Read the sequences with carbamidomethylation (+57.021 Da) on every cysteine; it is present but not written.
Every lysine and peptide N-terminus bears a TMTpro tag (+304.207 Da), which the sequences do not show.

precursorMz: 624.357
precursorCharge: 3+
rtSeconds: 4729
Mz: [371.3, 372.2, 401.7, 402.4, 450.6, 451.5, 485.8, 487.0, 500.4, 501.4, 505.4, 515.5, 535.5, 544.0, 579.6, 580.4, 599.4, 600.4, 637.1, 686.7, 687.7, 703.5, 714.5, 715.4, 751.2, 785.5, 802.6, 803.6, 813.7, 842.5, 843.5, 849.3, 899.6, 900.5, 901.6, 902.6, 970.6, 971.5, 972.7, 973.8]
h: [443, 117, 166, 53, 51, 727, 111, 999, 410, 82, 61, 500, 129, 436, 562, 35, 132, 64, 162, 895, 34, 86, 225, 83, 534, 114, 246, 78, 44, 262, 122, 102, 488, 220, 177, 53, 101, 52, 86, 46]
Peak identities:
  371.3 y3
  500.4 y4
  599.4 y5
  714.5 y6
  785.5 y7
  842.5 y8
  899.6 y9
  450.6 y9 2+
  970.6 y10
  485.8 y10 2+
  535.5 y11 2+
  703.5 b4
  802.6 b5
  451.5 b6 2+
  972.7 b7
  487.0 b7 2+
  515.5 b8 2+
  544.0 b9 2+
  579.6 b10 2+
  637.1 b11 2+
  686.7 b12 2+
  751.2 b13 2+
  849.3 b15 2+
  505.4 a2
  372.2 y3 13C
  501.4 y4 13C
  600.4 y5 13C
  715.4 y6 13C
  803.6 b5 13C
  843.5 y8 13C
  900.5 y9 13C
  971.5 y10 13C
  973.8 b7 13C
Candidates:
* LDGLVVAGGADVEPVR | secure, 99%
PTMs: only the fixed ones; Molecular formula: C76[13C]7H140N20[15N]2O26; Calculated monoisotopic mass: 1870.0485 Da; Backbone bonds with an ion: 11 of 15; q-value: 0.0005; Order taken from the database: L1-L4, P14-V15

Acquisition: The sample originates from Streptomyces venezuelae. Mycelium from 5-day agar colonies lysed (SDS, French press, boiling), methanol/chloroform precipitated, trypsin digested, TMT16plex (12 channels) labelled, pooled, high-pH reversed-phase fractionated, analysed on Orbitrap Eclipse with RTS. Protein digestion was performed with trypsin. Acquisition: CID on Orbitrap Eclipse. Fragment tolerance: 0.5 m/z.